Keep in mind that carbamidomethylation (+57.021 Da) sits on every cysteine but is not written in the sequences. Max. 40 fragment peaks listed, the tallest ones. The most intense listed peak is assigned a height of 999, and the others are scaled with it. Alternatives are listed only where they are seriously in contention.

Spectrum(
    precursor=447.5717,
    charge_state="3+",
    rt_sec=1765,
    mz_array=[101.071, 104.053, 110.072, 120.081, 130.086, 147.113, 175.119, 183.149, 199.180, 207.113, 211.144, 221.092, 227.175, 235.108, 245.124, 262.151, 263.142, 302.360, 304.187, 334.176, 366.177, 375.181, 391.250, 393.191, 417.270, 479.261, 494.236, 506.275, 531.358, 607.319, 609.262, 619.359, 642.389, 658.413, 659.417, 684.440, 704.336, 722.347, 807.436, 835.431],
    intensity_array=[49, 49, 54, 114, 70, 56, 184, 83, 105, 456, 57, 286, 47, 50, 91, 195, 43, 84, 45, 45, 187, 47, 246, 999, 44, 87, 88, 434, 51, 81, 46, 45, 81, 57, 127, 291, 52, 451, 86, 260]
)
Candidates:
1) LDHLGADLIMSR: very strong, 99%
Elemental formula: C57H97N17O18S; Monoisotopic mass: 1339.6918 Da; Matched intensity: 58%; Cleavages seen: 8 of 11; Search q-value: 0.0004; Protein: Succinate dehydrogenase flavoprotein subunit (sdhA, A0AAN5KTJ4); Location: 315-326; Taxon: Legionella pneumophila; Order not shown by the fragments: L1-H3, G5-A6
What each peak is:
ion	m/z
y3	393.191
b7	722.347
y4	506.275
b8	835.431
y2	262.151
b3	366.177
y1	175.119
internal-LI-CO	199.180
y2-NH3	245.124
b4	479.261
a8	807.436
b6	607.319
Imm-H	110.072
b7-H2O	704.336
Imm-M	104.053
internal-LI	227.175
y3-H2O	375.181
y5	619.359

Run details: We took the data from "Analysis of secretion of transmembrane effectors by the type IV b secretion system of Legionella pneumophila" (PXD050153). Species sampled: Legionella pneumophila. Proteolysis was carried out with trypsin. Precursors were fragmented using HCD; instrument: Q Exactive.